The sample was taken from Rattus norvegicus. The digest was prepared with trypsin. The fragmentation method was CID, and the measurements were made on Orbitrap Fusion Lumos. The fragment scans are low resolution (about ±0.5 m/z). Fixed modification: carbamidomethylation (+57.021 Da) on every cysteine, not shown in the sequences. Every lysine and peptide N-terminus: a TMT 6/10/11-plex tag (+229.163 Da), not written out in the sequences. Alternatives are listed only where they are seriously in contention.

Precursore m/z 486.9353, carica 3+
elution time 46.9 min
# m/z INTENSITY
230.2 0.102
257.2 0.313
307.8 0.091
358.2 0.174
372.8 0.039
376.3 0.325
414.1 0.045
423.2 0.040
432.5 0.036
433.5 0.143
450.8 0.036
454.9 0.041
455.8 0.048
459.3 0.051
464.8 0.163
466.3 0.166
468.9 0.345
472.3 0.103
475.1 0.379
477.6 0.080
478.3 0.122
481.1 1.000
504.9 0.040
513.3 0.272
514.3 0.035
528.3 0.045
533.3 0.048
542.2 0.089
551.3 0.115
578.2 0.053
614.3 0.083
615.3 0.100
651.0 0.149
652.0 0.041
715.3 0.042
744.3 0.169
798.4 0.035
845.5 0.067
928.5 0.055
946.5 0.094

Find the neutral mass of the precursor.
The neutral mass is 1457.784 Da, from (m/z − 1.00728) × 3.

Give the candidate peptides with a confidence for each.
QEQETTHK
Confidence in the match: 0.99
Other contenders: none found

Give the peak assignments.
481.1 -> p-H2O^3 | 376.3 -> y1 | 257.2 -> y2^2 | 513.3 -> y2 | 358.2 -> b1 or y4^2 | 744.3 -> b4 | 464.8 -> b6-H2O^2 | 478.3 -> y6-NH3^2 or y6-H2O^2 | 551.3 -> y7^2 | 615.3 -> b3 | 946.5 -> b6 | 307.8 -> y3^2 | 542.2 -> b7^2 | 614.3 -> y3 | 845.5 -> b5 | 928.5 -> b6-H2O | 459.3 -> a2 | 533.3 -> b7-H2O^2 | 715.3 -> y4 | 372.8 -> b4^2 | 514.3 -> y2 iso1

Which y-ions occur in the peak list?
y1, y2, y3, y4 and y7.

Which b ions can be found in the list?
b3, b4, b5, b6 and b7.

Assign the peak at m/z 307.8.
The m/z 307.8 peak is y3^2, meaning the last 3 residues (THK), charge 2+.